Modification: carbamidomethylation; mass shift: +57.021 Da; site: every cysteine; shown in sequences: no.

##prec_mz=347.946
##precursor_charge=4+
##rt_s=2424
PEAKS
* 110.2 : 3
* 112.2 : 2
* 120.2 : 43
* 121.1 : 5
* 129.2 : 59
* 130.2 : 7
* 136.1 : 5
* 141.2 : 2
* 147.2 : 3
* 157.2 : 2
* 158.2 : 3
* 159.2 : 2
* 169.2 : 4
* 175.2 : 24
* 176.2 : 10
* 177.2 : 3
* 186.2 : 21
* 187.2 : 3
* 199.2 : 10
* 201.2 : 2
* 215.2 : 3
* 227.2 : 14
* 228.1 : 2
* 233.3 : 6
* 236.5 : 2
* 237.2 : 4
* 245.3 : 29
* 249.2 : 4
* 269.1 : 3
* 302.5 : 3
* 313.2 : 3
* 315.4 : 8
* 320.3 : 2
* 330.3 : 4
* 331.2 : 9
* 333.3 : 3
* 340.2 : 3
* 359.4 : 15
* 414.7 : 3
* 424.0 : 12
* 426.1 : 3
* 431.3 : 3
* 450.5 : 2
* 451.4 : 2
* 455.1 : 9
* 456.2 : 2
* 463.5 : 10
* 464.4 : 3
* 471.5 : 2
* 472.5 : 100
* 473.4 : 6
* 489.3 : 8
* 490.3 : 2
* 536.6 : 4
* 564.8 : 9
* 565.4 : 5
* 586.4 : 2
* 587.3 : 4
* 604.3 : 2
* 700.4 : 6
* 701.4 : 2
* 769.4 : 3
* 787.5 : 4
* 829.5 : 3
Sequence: LFGKPEIDGTRR 0.99
Modifications: none | Molecular formula: C61H101N19O18 | Intensity explained: 52% | Observed mass: 1387.755 Da
Matched peaks:
472.5: y8++
120.2: immonium F
245.3: y4++
175.2: y1
359.4: y6++
424.0: y7++
463.5: y8-H2O++
331.2: y2
564.8: y10++
489.3: y4
315.4: y8+++
233.3: a2
536.6: y9++
490.3: y4 isotope
604.3: y5

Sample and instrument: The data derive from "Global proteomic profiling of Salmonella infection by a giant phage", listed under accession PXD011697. Recorded for this sample: organism: Salmonella enterica serovar Typhimurium; material: cells; medium: M9CA medium with glucose. The proteins underwent trypsin digestion. Note that the instrument was Orbitrap Fusion Lumos. Fragment tolerance: 0.5 m/z.